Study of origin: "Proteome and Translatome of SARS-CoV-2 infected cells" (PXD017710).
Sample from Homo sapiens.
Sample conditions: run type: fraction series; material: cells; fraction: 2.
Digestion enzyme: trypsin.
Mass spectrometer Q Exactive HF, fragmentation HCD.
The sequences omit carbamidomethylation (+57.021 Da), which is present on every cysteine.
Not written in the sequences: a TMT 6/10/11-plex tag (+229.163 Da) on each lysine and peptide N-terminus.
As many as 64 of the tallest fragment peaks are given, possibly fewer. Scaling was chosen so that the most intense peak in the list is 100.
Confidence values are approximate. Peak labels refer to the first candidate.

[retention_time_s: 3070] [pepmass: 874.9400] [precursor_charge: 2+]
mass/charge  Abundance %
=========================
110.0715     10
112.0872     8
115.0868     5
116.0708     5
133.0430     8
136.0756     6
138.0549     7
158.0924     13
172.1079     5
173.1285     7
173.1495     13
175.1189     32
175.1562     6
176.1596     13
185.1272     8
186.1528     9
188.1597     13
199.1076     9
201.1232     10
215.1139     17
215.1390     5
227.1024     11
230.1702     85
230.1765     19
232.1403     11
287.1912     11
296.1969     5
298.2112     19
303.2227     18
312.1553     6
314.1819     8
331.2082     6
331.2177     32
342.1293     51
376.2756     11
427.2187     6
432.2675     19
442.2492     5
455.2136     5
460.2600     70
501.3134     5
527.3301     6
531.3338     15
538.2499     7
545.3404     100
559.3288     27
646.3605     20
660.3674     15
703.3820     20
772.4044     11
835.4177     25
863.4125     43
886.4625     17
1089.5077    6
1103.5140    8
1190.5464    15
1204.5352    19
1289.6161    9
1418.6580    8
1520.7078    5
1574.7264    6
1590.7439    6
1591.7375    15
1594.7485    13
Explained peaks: imm. R-NH3 at 112.0872, imm. C(cam) at 133.0430, y1-NH3 at 158.0924, int TV-CO at 173.1285, y1 at 175.1189, int PE-CO at 199.1076, int TV at 201.1232, y2-NH3 at 215.1139, int LT at 215.1390, int PE at 227.1024, tag ion at 230.1702, y2 at 232.1403, a1 at 303.2227, y3-NH3 at 314.1819, y3 at 331.2082, b1 at 331.2177, int PED at 342.1293, a2 at 432.2675, b2-H2O at 442.2492, int PEDL at 455.2136, b2 at 460.2600, y5-H2O at 527.3301, a3 at 531.3338, y5 at 545.3404, b3 at 559.3288, b4 at 646.3605, y6 at 660.3674, b5 at 703.3820, a6 at 835.4177, b6 at 863.4125, y8 at 886.4625, b8 at 1089.5077, y10 at 1103.5140, y11 at 1190.5464, b9 at 1204.5352, y12 at 1289.6161, b11 at 1418.6580
ID: TEVSGCPEDLTVGR - 99%
PTMs: only the fixed ones | Formula: C69[13C]4H122N19[15N]O27S | Precursor error: +2.3 ppm | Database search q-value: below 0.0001 | Organism: Homo sapiens | Precursor neutral mass: 1747.865 Da | Stretches of unproven order: P7-E8, L10-T11